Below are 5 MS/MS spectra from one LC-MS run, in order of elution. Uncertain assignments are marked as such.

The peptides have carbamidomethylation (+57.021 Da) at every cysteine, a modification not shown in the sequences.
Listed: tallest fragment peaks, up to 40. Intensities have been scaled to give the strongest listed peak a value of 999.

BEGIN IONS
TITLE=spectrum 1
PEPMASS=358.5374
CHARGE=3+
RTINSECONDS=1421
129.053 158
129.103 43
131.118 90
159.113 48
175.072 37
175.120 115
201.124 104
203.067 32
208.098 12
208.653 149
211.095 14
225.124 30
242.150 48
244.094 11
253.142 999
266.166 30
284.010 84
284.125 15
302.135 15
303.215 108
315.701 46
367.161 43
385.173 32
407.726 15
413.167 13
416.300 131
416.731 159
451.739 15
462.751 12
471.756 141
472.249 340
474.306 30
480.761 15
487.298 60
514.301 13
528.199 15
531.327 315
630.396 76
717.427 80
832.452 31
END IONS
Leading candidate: LQDSVDLKR
Assignment confidence: very high
Lower-ranked matches: -
Calculated monoisotopic mass: 1072.5877 Da
Explained intensity: 52%
Species: Homo sapiens
Residues whose order the peaks leave open: none
Explained peaks:
175.072 → internal DS-CO
175.120 → y1
203.067 → internal DS
208.653 → y3++
225.124 → b2-NH3
242.150 → b2
244.094 → internal QD
266.166 → y4++
284.125 → internal DSV-H2O
302.135 → internal DSV
303.215 → y2
315.701 → y5++
407.726 → y7-H2O++
416.300 → y3
416.731 → y7++
471.756 → y8-H2O++
472.249 → y8-NH3++
480.761 → y8++
514.301 → y4-NH3
531.327 → y4
630.396 → y5
717.427 → y6
832.452 → y7

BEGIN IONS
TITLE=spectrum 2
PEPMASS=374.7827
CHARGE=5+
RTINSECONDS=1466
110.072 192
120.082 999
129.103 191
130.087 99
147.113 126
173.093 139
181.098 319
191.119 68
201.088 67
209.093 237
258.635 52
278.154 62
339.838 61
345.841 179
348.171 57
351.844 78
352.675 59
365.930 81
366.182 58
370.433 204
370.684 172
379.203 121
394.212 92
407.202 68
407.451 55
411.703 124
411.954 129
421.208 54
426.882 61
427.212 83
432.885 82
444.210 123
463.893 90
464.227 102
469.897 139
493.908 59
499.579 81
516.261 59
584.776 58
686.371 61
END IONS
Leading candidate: EPFAEKDEHTGIHTMK
Assignment confidence: very high
Lower-ranked matches: -
Calculated monoisotopic mass: 1868.8727 Da
Explained intensity: 63%
Species: Homo sapiens
Residues whose order the peaks leave open: E1-F3, A4-E5, E8-H9, G11-I12
Explained peaks:
110.072 → imm H
120.082 → imm F
129.103 → y1-H2O
130.087 → y1-NH3
147.113 → y1
173.093 → internal AE-CO
181.098 → y3-H2O++
201.088 → internal AE
209.093 → b2-H2O
258.635 → y4++
278.154 → y2
351.844 → y9+++
379.203 → y3
394.212 → y7++
432.885 → y11+++
444.210 → internal AEKD
499.579 → y13+++
516.261 → y4
584.776 → y10++
686.371 → y6

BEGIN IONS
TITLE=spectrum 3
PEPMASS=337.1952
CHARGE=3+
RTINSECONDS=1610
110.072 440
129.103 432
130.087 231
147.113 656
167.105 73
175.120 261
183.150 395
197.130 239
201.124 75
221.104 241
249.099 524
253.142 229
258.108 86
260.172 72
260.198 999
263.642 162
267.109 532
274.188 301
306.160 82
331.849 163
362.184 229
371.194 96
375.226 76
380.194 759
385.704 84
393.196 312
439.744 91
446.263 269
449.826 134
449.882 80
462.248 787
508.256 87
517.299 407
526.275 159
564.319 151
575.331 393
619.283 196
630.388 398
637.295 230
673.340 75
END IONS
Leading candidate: LEHIAADIK
Assignment confidence: very high
Lower-ranked matches: -
Calculated monoisotopic mass: 1008.5604 Da
Explained intensity: 57%
Species: Homo sapiens
Residues whose order the peaks leave open: L1-H3
Explained peaks:
110.072 → imm H
129.103 → y1-H2O
130.087 → y1-NH3
147.113 → y1
249.099 → internal EH-H2O
258.108 → internal AAD
260.198 → y2
267.109 → internal EH
362.184 → b3-H2O
371.194 → internal IAAD
375.226 → y3
380.194 → b3
439.744 → y8-H2O++
446.263 → y4
517.299 → y5
564.319 → b5
630.388 → y6

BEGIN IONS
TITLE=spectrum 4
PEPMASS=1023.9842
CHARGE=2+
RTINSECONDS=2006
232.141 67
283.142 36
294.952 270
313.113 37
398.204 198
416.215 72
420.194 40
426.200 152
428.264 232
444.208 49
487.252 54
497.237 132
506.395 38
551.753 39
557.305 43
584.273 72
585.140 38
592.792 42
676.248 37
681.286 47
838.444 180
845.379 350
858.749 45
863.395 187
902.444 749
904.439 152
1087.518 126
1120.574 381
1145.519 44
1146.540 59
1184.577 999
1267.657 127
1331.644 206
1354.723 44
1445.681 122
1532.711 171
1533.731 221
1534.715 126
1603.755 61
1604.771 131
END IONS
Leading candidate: EGSGIASNFPGQPTM[Oxidation]EPVGR
Assignment confidence: very high
Lower-ranked matches: -
Calculated monoisotopic mass: 2045.9477 Da
Explained intensity: 73%
Species: Homo sapiens
Residues whose order the peaks leave open: E1-I5, G11-Q12, P13-M15, P17-V18, G19-R20
Explained peaks:
232.141 → y2
283.142 → internal PGQ
313.113 → b4-H2O
416.215 → a5
426.200 → b5-H2O
428.264 → y4
444.208 → b5
497.237 → b6-H2O
557.305 → y5
584.273 → b7-H2O
592.792 → y11++
838.444 → y8-CH4SO
845.379 → b9-H2O
863.395 → b9
902.444 → y8
1087.518 → y10
1120.574 → y11-CH4SO
1145.519 → b12
1184.577 → y11
1331.644 → y12
1445.681 → y13
1532.711 → y14
1603.755 → y15

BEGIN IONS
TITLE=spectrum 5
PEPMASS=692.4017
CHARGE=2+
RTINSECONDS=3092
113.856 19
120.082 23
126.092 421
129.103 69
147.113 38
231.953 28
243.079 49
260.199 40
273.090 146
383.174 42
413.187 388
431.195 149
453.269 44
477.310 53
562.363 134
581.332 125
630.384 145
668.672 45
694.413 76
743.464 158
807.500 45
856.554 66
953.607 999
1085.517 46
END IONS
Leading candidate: [Acetyl]-EMKPLLEQLLK
Assignment confidence: moderate
Lower-ranked matches: EMK[Acetyl]PLLEQLLK, very low
The fragments leave the site open.
Species: Homo sapiens
Explained peaks (best match):
129.103 → y1-H2O
147.113 → y1
260.199 → y2
413.187 → b3-H2O
431.195 → b3
477.310 → y8++
581.332 → internal PLLEQ
630.384 → y5
694.413 → internal PLLEQL
743.464 → y6
856.554 → y7
953.607 → y8

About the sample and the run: The sample derives from Homo sapiens. Proteins were subjected to digestion with trypsin. Acquired with HCD fragmentation.